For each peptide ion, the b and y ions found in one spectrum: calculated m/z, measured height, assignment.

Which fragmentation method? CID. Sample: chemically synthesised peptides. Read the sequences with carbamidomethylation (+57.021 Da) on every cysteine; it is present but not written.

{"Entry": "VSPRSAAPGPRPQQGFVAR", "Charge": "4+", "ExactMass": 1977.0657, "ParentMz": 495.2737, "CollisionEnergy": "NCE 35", "mz_array": [173.116, 175.119, 187.108, 246.156, 246.650, 284.160, 299.669, 335.188, 339.190, 345.224, 359.537, 383.714, 385.884, 391.888, 403.219, 404.891, 412.225, 434.574, 437.242, 440.262, 460.921, 477.260, 484.600, 492.293, 496.267, 513.611, 527.294, 538.802, 545.290, 549.314, 578.313, 578.323, 587.328, 598.331, 606.833, 627.006, 651.357, 655.360, 669.368, 677.373, 690.878, 715.387, 743.897, 769.913, 805.432, 823.442, 902.484, 940.006], "intensity_array": [0.2, 0.4, 4.8, 0.9, 0.9, 0.1, 0.2, 6.3, 0.3, 3.0, 0.2, 1.2, 1.8, 0.1, 1.9, 0.3, 6.1, 1.0, 84.3, 1.0, 3.4, 7.2, 1.8, 0.1, 0.1, 0.2, 0.4, 0.5, 1.1, 5.0, 14.5, 14.5, 0.4, 100.0, 5.6, 10.0, 2.2, 34.7, 23.0, 0.6, 1.2, 1.1, 2.4, 0.1, 0.1, 0.3, 0.2, 0.1], "label": ["y3(2+)", "y1", "b2", "y2", "y4(2+)", "b3", "b6(2+)", "b7(2+)", "y6(2+)", "y3", "b11(3+)", "b8(2+)", "y10(3+)", "b12(3+)", "y7(2+)", "y11(3+)", "b9(2+)", "b13(3+)", "y12(3+)", "b4", "y13(3+)", "b14(3+)", "y14(3+)", "y4", "b15(3+)", "y15(3+)", "b5", "b11(2+)", "b16(3+)", "y5", "b17(3+)", "y10(2+)", "b12(2+)", "b6", "y11(2+)", "y18(3+)", "b13(2+)", "y12(2+)", "b7", "y6", "y13(2+)", "b14(2+)", "b15(2+)", "y15(2+)", "y7", "b9", "y8", "y18(2+)"]}

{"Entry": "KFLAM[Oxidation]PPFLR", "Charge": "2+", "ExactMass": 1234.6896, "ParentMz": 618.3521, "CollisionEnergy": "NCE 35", "mz_array": [175.119, 276.171, 288.203, 304.167, 315.192, 352.694, 388.710, 389.255, 401.220, 424.228, 435.271, 460.292, 474.754, 480.770, 531.296, 532.324, 554.305, 607.327, 629.377, 704.380, 776.412, 801.433, 847.449, 948.501, 960.534, 1061.585, 1107.602], "intensity_array": [0.7, 7.0, 0.9, 0.1, 1.6, 0.2, 1.4, 7.6, 0.5, 1.9, 0.9, 11.6, 1.0, 3.0, 1.2, 4.9, 13.2, 20.4, 100.0, 1.5, 27.8, 0.5, 40.1, 1.6, 44.8, 4.7, 38.9], "label": ["y1", "b2", "y2", "b5(2+)", "y5(2+)", "b6(2+)", "y6(2+)", "b3", "b7(2+)", "y7(2+)", "y3", "b4", "b8(2+)", "y8(2+)", "b9(2+)", "y4", "y9(2+)", "b5", "y5", "b6", "y6", "b7", "y7", "b8", "y8", "b9", "y9"]}

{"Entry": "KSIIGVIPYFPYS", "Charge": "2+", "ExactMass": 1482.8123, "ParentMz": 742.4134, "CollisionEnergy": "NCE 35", "mz_array": [216.134, 269.113, 329.218, 366.166, 442.302, 486.300, 499.324, 513.234, 559.834, 598.392, 608.360, 676.298, 689.892, 711.476, 773.350, 808.529, 886.435, 971.592, 985.503, 1042.524, 1118.661, 1155.609, 1215.714, 1268.693, 1378.777], "intensity_array": [0.1, 1.0, 0.6, 47.9, 2.3, 0.2, 0.4, 10.7, 2.4, 33.6, 14.9, 3.7, 20.0, 90.4, 80.7, 1.2, 32.6, 13.5, 0.5, 3.6, 100.0, 1.7, 0.1, 0.2, 0.1], "label": ["b2", "y2", "b3", "y3", "b4", "b9(2+)", "b5", "y4", "b10(2+)", "b6", "b11(2+)", "y5", "b12(2+)", "b7", "y6", "b8", "y7", "b9", "y8", "y9", "b10", "y10", "b11", "y11", "b12"]}

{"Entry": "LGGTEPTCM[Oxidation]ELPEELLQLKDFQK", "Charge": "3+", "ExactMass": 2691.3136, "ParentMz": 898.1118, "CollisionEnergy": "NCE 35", "mz_array": [275.171, 329.182, 389.727, 422.240, 453.756, 458.225, 510.298, 537.267, 555.277, 566.840, 631.361, 656.325, 665.362, 695.882, 744.409, 778.446, 865.472, 906.504, 938.990, 963.391, 1019.588, 1069.529, 1078.534, 1092.434, 1118.055, 1132.672, 1136.048, 1182.577, 1205.518, 1209.582, 1233.101, 1261.611, 1261.715, 1273.611, 1290.122, 1302.570, 1390.758, 1431.613, 1487.810, 1560.656, 1600.895, 1673.740, 1729.937, 1786.824, 1914.882], "intensity_array": [0.1, 0.6, 0.1, 4.5, 0.1, 3.8, 0.6, 2.7, 0.1, 0.8, 0.3, 0.5, 1.6, 0.3, 6.7, 2.2, 3.6, 0.7, 3.5, 0.3, 5.4, 3.2, 0.4, 0.9, 100.0, 0.6, 3.2, 8.5, 2.5, 0.5, 0.5, 1.9, 1.9, 1.2, 1.1, 0.1, 0.1, 0.1, 1.9, 0.3, 0.2, 0.1, 0.1, 0.2, 0.1], "label": ["y2", "b4", "y6(2+)", "y3", "y7(2+)", "b5", "y8(2+)", "y4", "b6", "y9(2+)", "y10(2+)", "b7", "y5", "y11(2+)", "y12(2+)", "y6", "y14(2+)", "y7", "y15(2+)", "b9", "y8", "y17(2+)", "b19(2+)", "b10", "y18(2+)", "y9", "b20(2+)", "y19(2+)", "b11", "b21(2+)", "y20(2+)", "y21(2+)", "y10", "b22(2+)", "y22(2+)", "b12", "y11", "b13", "y12", "b14", "y13", "b15", "y14", "b16", "b17"]}

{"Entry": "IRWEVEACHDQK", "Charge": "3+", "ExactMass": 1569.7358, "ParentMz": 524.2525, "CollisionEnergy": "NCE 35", "mz_array": [147.113, 264.132, 270.192, 275.171, 293.161, 342.695, 344.148, 379.666, 390.198, 407.216, 442.735, 444.187, 456.272, 493.722, 527.257, 558.243, 585.314, 591.280, 648.793, 651.283, 684.383, 687.288, 712.822, 729.333, 758.325, 813.425, 884.462, 887.368, 986.436, 1044.493, 1181.552, 1296.579], "intensity_array": [0.1, 0.4, 1.2, 8.1, 0.4, 1.2, 0.9, 4.0, 1.5, 0.9, 0.9, 1.4, 0.5, 3.3, 0.2, 0.4, 6.8, 2.5, 100.0, 1.9, 4.9, 3.3, 5.1, 0.6, 3.9, 5.9, 2.4, 1.3, 0.1, 1.9, 0.1, 0.1], "label": ["y1", "y4(2+)", "b2", "y2", "b4(2+)", "b5(2+)", "y5(2+)", "y6(2+)", "y3", "b6(2+)", "b7(2+)", "y7(2+)", "b3", "y8(2+)", "y4", "y9(2+)", "b4", "b9(2+)", "b10(2+)", "y10(2+)", "b5", "y5", "b11(2+)", "y11(2+)", "y6", "b6", "b7", "y7", "y8", "b8", "b9", "b10"]}

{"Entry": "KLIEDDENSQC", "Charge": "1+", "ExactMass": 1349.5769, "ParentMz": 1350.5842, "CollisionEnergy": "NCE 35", "mz_array": [394.139, 484.313, 508.182, 599.340, 637.225, 714.367, 752.252, 843.409, 867.279, 957.452, 996.321, 1044.484, 1109.405, 1172.543, 1222.489], "intensity_array": [0.6, 3.0, 1.7, 20.3, 2.0, 31.3, 1.9, 22.0, 3.6, 28.2, 5.1, 32.0, 6.8, 100.0, 5.4], "label": ["y3", "b4", "y4", "b5", "y5", "b6", "y6", "b7", "y7", "b8", "y8", "b9", "y9", "b10", "y10"]}

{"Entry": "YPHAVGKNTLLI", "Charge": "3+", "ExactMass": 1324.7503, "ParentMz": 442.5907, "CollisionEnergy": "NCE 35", "mz_array": [132.102, 235.113, 245.186, 261.123, 284.648, 313.158, 351.231, 358.270, 377.206, 379.742, 398.182, 429.276, 434.227, 459.318, 469.219, 484.751, 533.324, 541.293, 568.288, 573.361, 581.851, 597.835, 625.309, 701.456, 753.404, 758.477, 857.545, 867.447, 968.495, 1065.641, 1081.579], "intensity_array": [5.2, 0.2, 10.2, 0.8, 1.3, 0.7, 0.3, 1.2, 4.6, 0.8, 2.4, 0.9, 13.5, 1.0, 1.4, 1.1, 1.8, 24.7, 4.3, 0.2, 2.6, 100.0, 1.0, 0.2, 1.5, 0.8, 0.1, 0.3, 0.1, 0.1, 0.1], "label": ["y1", "b4(2+)", "y2", "b2", "b5(2+)", "b6(2+)", "y6(2+)", "y3", "b7(2+)", "y7(2+)", "b3", "y8(2+)", "b8(2+)", "y4", "b4", "b9(2+)", "y10(2+)", "b10(2+)", "b5", "y5", "y11(2+)", "b11(2+)", "b6", "y6", "b7", "y7", "y8", "b8", "b9", "y10", "b10"]}

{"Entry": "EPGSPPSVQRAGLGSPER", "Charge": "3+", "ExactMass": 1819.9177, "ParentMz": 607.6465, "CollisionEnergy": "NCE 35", "mz_array": [175.119, 201.111, 227.103, 273.138, 284.124, 304.162, 329.680, 358.190, 371.156, 393.709, 401.214, 468.209, 471.759, 488.246, 535.789, 545.268, 553.783, 565.262, 582.294, 628.839, 638.836, 652.294, 658.352, 667.347, 677.365, 710.863, 715.373, 725.892, 751.362, 759.389, 769.408, 786.410, 797.918, 823.910, 846.445, 879.421, 942.512, 1035.522, 1070.570, 1163.580, 1276.664], "intensity_array": [0.2, 0.1, 0.2, 0.1, 0.1, 0.1, 0.4, 0.5, 0.6, 0.4, 2.2, 0.3, 4.1, 3.5, 10.8, 20.4, 0.3, 1.1, 0.4, 1.3, 0.3, 0.1, 6.1, 0.3, 14.6, 0.1, 5.9, 100.0, 0.2, 0.2, 0.5, 1.7, 7.1, 0.3, 0.2, 0.1, 0.1, 0.1, 0.1, 0.1, 0.2], "label": ["y1", "y3(2+)", "b2", "y5(2+)", "b3", "y2", "y6(2+)", "y7(2+)", "b4", "y8(2+)", "y3", "b5", "y9(2+)", "y4", "y10(2+)", "y5", "b11(2+)", "b6", "b12(2+)", "y12(2+)", "b13(2+)", "b7", "y6", "b14(2+)", "y13(2+)", "b15(2+)", "y7", "y14(2+)", "b8", "b16(2+)", "y15(2+)", "y8", "y16(2+)", "b17(2+)", "y17(2+)", "b9", "y9", "b10", "y10", "b12", "b13"]}

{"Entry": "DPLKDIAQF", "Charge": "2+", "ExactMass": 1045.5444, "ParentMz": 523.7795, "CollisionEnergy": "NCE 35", "mz_array": [166.086, 213.087, 294.145, 326.171, 341.692, 361.198, 365.182, 377.211, 417.740, 441.240, 454.266, 466.266, 478.266, 569.293, 593.293, 682.377, 721.388, 753.414, 834.472, 881.473, 931.525], "intensity_array": [17.8, 2.3, 11.8, 9.6, 0.3, 0.1, 11.2, 7.1, 2.4, 100.0, 7.3, 6.2, 1.0, 1.6, 4.6, 25.6, 11.2, 43.0, 4.7, 60.9, 0.1], "label": ["y1", "b2", "y2", "b3", "b6(2+)", "y6(2+)", "y3", "b7(2+)", "y7(2+)", "b8(2+)", "b4", "y8(2+)", "y4", "b5", "y5", "b6", "y6", "b7", "y7", "b8", "y8"]}

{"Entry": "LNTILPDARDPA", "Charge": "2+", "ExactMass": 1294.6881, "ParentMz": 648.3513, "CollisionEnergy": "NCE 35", "mz_array": [187.108, 228.134, 302.135, 322.654, 329.182, 371.180, 427.722, 442.266, 458.236, 484.264, 529.273, 534.788, 555.301, 555.350, 591.809, 603.828, 644.300, 652.403, 741.353, 767.430, 838.467, 854.437, 967.521, 994.568, 1068.568, 1109.595, 1182.611], "intensity_array": [0.9, 2.3, 1.3, 0.1, 6.9, 1.1, 1.5, 13.4, 3.0, 0.1, 6.9, 3.2, 22.8, 22.8, 0.5, 2.9, 0.1, 0.1, 100.0, 1.0, 0.9, 38.7, 7.0, 2.5, 5.6, 6.9, 0.1], "label": ["y2", "b2", "y3", "y6(2+)", "b3", "y7(2+)", "y8(2+)", "b4", "y4", "y9(2+)", "y5", "y10(2+)", "b10(2+)", "b5", "y11(2+)", "b11(2+)", "y6", "b6", "y7", "b7", "b8", "y8", "y9", "b9", "y10", "b10", "y11"]}